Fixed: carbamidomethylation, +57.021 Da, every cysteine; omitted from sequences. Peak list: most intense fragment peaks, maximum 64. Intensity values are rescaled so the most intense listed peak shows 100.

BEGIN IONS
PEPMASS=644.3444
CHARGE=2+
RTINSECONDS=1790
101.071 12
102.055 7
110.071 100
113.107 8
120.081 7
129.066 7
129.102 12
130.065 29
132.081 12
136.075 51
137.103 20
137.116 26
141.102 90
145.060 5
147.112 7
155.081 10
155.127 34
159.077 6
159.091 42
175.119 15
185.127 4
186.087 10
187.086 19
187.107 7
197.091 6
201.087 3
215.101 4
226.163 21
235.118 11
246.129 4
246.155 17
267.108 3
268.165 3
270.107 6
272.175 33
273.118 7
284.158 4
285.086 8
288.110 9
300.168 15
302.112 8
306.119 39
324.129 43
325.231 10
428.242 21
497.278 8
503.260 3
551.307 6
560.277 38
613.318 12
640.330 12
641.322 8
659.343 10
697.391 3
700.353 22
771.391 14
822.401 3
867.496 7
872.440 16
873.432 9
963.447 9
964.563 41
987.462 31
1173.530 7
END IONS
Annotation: 102.055 = Imm-E; 110.071 = Imm-H; 137.116 = y1-H2O; 155.127 = y1; 159.077 = a2; 226.163 = y2; 268.165 = internal PGL; 306.119 = b3-H2O; 324.129 = b3; 325.231 = y3; 497.278 = y5; 551.307 = y11²⁺; 697.391 = y7; 867.496 = y9; 963.447 = b10
Shortlist:
* GEHPGLSIGDVAK(+8) (very strong, 99%)
Calculated mass: 1286.6710 Da | Error: +2.5 ppm | Intensity explained: 30% | Neutral mass: 1286.674 Da | Order not shown by the fragments: G1-E2, G5-L6, S7-I8, G9-D10

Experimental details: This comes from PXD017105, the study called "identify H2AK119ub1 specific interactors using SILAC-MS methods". Sample: Homo sapiens. Sample details: strain: HEK293T; material: nuclear extract pull-down; extract: mononucleosome pull-down, in-gel digest; bait: H2AK119ub1 mononucleosome and unmodified H2A mononucleosome mixed. Proteins were digested with trypsin. Fragment spectra were generated by HCD and measured on Q Exactive.